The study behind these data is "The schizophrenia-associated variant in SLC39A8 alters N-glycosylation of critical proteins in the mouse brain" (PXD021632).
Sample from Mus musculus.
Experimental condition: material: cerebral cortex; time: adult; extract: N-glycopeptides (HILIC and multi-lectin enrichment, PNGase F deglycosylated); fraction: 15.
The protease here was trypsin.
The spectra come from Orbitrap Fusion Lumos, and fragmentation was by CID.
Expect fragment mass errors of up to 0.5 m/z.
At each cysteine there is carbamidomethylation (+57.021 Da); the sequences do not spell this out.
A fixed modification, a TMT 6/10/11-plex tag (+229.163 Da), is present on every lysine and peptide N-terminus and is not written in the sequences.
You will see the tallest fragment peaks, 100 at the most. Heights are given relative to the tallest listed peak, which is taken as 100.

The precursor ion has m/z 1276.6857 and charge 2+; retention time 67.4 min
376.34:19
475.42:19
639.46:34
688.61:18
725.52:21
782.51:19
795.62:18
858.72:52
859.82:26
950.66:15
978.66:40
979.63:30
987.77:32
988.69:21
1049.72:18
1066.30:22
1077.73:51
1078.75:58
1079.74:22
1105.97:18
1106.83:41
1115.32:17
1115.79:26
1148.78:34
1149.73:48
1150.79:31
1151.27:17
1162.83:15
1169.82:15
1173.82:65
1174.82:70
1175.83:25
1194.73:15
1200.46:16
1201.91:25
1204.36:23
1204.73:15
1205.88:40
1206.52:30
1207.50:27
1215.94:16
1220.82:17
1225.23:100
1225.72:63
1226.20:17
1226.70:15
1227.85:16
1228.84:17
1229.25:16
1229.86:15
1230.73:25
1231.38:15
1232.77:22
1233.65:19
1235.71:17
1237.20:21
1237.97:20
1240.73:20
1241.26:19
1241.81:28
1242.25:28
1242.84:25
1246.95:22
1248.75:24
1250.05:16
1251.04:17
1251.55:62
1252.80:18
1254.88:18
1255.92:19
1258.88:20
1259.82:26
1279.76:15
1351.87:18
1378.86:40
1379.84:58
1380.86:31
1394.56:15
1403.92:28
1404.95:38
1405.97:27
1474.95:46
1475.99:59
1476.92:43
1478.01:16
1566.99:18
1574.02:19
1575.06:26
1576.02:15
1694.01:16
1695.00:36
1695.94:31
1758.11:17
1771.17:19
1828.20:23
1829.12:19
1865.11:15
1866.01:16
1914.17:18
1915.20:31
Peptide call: YMNSGPVVAMVWEGLNVVK isolated at M+1
Assignment confidence: low, 45%
Runners-up: YMN(deam)SGPVVAMVWEGLNVVK [very low, 10%]
Observed mass: 2551.357 Da (M+1 peak)
Peaks accounted for, taking the likeliest candidate: 376.34 y1, 475.42 y2, 688.61 y4, 725.52 b4, 782.51 b5, 858.72 y6, 859.82 y6 iso1, 950.66 a7, 978.66 b7, 979.63 b7 iso1, 987.77 y7, 988.69 y7 iso1, 1049.72 a8, 1077.73 b8, 1148.78 b9, 1173.82 y8, 1254.88 y9-H2O, 1279.76 b10, 1378.86 b11, 1403.92 y10, 1474.95 y11, 1574.02 y12, 1694.01 b13, 1914.17 y16